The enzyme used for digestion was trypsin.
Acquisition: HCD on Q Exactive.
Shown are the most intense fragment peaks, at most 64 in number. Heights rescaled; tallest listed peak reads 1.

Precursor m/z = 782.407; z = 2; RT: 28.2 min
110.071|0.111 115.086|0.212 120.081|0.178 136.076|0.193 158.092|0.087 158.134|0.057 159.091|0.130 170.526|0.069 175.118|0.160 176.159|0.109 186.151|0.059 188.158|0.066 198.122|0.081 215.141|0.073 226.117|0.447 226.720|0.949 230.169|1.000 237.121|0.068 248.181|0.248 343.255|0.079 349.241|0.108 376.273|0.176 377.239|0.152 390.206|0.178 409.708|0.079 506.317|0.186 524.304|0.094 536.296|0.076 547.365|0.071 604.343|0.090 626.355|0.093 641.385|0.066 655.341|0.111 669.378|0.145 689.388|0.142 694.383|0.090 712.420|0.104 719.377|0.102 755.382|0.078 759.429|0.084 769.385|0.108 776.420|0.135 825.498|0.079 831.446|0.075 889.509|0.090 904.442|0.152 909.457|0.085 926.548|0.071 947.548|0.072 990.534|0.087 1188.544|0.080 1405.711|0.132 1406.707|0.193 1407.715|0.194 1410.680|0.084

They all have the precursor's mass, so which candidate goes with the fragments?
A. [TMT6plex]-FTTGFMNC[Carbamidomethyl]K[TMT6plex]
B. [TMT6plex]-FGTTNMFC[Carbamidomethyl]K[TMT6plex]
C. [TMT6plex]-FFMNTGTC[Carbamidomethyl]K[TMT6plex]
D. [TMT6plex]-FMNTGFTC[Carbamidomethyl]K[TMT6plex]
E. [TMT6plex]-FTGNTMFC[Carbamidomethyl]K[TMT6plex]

Candidate C: [TMT6plex]-FFMNTGTC[Carbamidomethyl]K[TMT6plex].

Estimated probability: 99%
Assignments:
  376.273 y1
  536.296 y2
  694.383 y4
  909.457 y6
  377.239 b1
  524.304 b2
  655.341 b3
  769.385 b4
  1188.544 b8
  349.241 a1
  120.081 imm F
  230.169 tag ion